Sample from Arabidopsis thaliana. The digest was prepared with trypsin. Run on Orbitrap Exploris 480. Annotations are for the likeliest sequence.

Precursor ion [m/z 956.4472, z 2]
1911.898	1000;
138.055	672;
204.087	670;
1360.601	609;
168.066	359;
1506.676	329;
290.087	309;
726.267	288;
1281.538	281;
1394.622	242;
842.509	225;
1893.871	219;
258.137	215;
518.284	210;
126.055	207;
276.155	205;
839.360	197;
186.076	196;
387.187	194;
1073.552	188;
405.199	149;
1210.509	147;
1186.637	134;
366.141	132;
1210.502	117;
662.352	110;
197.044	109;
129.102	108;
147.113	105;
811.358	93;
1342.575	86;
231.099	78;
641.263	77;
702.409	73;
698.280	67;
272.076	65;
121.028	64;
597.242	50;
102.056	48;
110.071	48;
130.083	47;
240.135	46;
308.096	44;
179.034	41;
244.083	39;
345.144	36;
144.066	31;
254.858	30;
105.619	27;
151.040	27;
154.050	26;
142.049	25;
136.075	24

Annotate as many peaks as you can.
| m/z | ion |
|---|---|
| 147.113 | y1 +K |
| 276.155 | y2 +E |
| 405.199 | y3 +E |
| 518.284 | y4 +L |
| 702.409 | y6 +AL |
| 1073.552 | y9 +QNE |
| 1186.637 | y10 +I |
| 662.352 | y11(2+) +H |
| 231.099 | b2 +TE |
| 345.144 | b3 +N |
| 726.267 | b6 +EDH |
| 839.360 | b7 +I |
| 1210.502 | b10 +QNE |
| 1281.538 | b11 +A |
| 1394.622 | b12 +L |
| 129.102 | y1-H2O |
| 387.187 | y3-H2O |
| 597.242 | b10-NH3(2+) |
| 698.280 | a6 |
| 811.358 | a7 |
| 1911.898 | precursor |
| 102.056 | imm(E) |
| 110.071 | imm(H) |

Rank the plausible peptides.
1. TENEDHIQNEALLEEK, almost certain, 99%

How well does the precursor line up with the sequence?
theoretical_mz=956.4502; error=-3.1 ppm.

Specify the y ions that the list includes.
y1, y2, y3, y4, y6, y9, y10 and y11.

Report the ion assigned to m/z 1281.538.
At m/z 1281.538 the ion is b11, which denotes the first 11 residues (TENEDHIQNEA), charge 1+.

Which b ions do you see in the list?
b2, b3, b6, b7, b10, b11 and b12.